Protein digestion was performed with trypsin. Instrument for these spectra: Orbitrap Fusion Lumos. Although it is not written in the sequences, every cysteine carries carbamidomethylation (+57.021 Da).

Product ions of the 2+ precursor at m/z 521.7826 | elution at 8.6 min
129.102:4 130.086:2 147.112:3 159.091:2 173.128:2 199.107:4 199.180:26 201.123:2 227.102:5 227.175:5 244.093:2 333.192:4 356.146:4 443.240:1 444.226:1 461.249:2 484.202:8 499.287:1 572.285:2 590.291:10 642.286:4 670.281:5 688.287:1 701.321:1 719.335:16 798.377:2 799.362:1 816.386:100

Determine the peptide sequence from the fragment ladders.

The precursor ion (m/z 521.7826, charge 2+) has a neutral mass of 1041.551 Da.

y series, read from the C-terminus, starting from water plus a proton (19.018):
y1 147.112: +128.094 = K
y2 333.192: +186.080 = W
y3 461.249: +128.057 = Q
y4 590.291: +129.042 = E
y5 719.335: +129.044 = E
y6 816.386: +97.051 = P
Beyond the last y ion, up to the whole peptide (MH+): 226.17 = maybe L/I + L/I

From these steps alone: <gap 226.17>PEEQWK.

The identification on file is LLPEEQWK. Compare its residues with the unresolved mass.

Gap 226.17 -> LL (226.168)
The peptide's calculated mass is 1041.549 Da.

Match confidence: 99%
Fragment ions: 129.102 y1-H2O, 130.086 y1-NH3, 147.112 y1, 159.091 imm(W), 199.107 internal PE-CO, 199.180 a2, 227.102 internal PE, 227.175 b2, 333.192 y2, 356.146 internal PEE, 443.240 y3-H2O, 444.226 y3-NH3, 461.249 y3, 484.202 internal PEEQ, 572.285 y4-H2O, 590.291 y4, 670.281 internal PEEQW, 701.321 y5-H2O, 719.335 y5, 798.377 y6-H2O, 799.362 y6-NH3, 816.386 y6